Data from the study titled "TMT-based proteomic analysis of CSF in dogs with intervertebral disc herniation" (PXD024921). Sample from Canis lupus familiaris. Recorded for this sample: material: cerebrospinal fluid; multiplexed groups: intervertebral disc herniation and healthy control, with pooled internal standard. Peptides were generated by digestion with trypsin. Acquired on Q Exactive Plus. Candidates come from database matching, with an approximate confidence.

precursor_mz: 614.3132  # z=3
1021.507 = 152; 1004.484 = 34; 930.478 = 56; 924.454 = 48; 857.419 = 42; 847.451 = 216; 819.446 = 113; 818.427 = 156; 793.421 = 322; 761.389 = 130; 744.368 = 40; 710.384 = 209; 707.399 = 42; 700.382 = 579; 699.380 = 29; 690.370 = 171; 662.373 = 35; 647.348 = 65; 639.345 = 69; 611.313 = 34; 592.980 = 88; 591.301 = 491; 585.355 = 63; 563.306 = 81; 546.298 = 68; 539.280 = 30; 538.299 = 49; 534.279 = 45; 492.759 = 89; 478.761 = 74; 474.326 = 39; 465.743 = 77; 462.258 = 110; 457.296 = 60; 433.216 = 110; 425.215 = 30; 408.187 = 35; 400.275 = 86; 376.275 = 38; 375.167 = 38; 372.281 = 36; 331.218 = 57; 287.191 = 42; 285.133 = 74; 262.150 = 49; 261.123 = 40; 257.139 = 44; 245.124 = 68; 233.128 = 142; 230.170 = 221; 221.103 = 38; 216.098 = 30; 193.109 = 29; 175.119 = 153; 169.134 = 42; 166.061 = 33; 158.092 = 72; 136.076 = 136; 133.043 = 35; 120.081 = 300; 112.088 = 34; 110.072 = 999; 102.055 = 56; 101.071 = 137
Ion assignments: 175.12 y1; 262.15 y2; 425.22 y3; 538.30 y4; 639.35 y5; 710.38 y6; 857.42 y7; 287.19 b1; 400.28 b2; 457.30 b3; 585.36 b4; 700.38 b5; 847.45 b6; 492.76 b7(2+); 158.09 y1-17; 245.12 y2-17; 408.19 y3-17; 793.42 y7-64; 930.48 y8-64; 372.28 a2; 592.98 precursor-64(3+); 257.14 int. FH-28; 285.13 int. FH; 101.07 Q immonium; 110.07 H immonium; 112.09 R-17 immonium; 120.08 F immonium; 136.08 Y immonium; 230.17 tag ion
Possible peptides:
- [TMT6plex]-GLGQDFHM[Oxidation]ATLYSR, confident
Mods: a TMT 6/10/11-plex tag on the N-terminus and oxidation on M8; Formula: C78[13C]4H126N21[15N]O24S; Residues whose order the peaks leave open: none